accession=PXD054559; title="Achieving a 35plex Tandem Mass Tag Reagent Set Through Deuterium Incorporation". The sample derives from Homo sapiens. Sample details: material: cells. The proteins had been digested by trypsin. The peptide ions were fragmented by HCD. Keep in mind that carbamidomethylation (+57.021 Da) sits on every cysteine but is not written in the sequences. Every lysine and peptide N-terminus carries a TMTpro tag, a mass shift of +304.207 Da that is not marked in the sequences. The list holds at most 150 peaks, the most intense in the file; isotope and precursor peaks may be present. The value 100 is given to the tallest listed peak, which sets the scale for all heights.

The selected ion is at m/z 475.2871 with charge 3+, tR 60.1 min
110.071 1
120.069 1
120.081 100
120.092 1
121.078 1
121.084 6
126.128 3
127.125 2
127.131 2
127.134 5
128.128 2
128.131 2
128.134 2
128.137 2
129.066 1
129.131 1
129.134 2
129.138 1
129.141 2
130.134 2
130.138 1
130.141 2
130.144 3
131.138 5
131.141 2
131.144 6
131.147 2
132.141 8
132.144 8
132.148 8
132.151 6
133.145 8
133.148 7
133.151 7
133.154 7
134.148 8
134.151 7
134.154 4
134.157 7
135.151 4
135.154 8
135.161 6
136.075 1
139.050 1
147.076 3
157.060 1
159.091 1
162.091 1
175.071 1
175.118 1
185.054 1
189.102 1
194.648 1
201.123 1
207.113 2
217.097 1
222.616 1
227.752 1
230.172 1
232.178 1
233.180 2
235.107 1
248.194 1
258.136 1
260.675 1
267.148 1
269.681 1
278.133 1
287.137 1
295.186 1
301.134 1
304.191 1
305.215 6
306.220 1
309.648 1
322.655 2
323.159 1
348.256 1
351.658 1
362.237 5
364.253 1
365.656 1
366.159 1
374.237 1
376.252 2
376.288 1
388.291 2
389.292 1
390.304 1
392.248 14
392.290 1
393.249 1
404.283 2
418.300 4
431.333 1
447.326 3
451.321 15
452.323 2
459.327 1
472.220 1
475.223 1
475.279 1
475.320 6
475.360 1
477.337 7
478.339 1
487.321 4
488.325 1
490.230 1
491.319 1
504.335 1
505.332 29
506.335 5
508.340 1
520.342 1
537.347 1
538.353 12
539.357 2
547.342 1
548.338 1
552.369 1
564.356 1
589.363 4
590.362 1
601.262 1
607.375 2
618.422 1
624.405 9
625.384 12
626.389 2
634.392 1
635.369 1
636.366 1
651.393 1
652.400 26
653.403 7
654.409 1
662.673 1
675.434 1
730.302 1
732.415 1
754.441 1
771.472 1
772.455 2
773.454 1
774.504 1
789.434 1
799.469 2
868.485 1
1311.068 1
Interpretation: SLFFSSK
How sure: 98%
Modifications: only the fixed ones | Formula: C55[13C]14H108N10[15N]4O17 | Monoisotopic mass: 1422.8368 Da | Precursor error: +1.9 ppm | Share of listed intensity explained: 86% | Bond coverage: 6 of 6 | Organism: Homo sapiens
Peak annotations: 451.32 is y1, 538.35 is y2, 269.68 is y2²⁺, 625.38 is y3, 772.46 is y4, 392.25 is b1, 505.33 is b2, 652.40 is b3, 799.47 is b4, 520.34 is y2-H2O, 260.68 is y2-H2O²⁺, 607.38 is y3-H2O, 304.19 is y3-H2O²⁺, 754.44 is y4-H2O, 487.32 is b2-H2O, 634.39 is b3-H2O, 868.49 is b5-H2O, 364.25 is a1, 477.34 is a2, 624.41 is a3, 771.47 is a4, 147.08 is internal SS-CO, 157.06 is internal SS-H2O, 175.07 is internal SS, 207.11 is internal FS-CO, 217.10 is internal FS-H2O, 235.11 is internal FS, 120.08 is F immonium, 305.22 is intact tag, 126.13 is reporter, 127.13 is reporter, 127.13 is reporter, 127.13 is reporter, 128.13 is reporter, 128.13 is reporter, 128.13 is reporter, 128.14 is reporter, 129.13 is reporter, 129.13 is reporter, 129.14 is reporter, 129.14 is reporter, 130.13 is reporter, 130.14 is reporter, 130.14 is reporter, 130.14 is reporter, 131.14 is reporter, 131.14 is reporter, 131.14 is reporter, 131.15 is reporter, 132.14 is reporter, 132.14 is reporter, 132.15 is reporter, 132.15 is reporter, 133.15 is reporter, 133.15 is reporter, 133.15 is reporter, 133.15 is reporter, 134.15 is reporter, 134.15 is reporter, 134.15 is reporter, 134.16 is reporter, 135.15 is reporter, 135.15 is reporter, 135.16 is reporter, 121.08 is F immonium isotope, 306.22 is intact tag isotope, 393.25 is b1 isotope, 452.32 is y1 isotope, 478.34 is a2 isotope, 488.33 is b2-H2O isotope, 506.34 is b2 isotope, 539.36 is y2 isotope, 626.39 is y3 isotope, 653.40 is b3 isotope, 654.41 is b3 2nd isotope, 773.45 is y4 isotope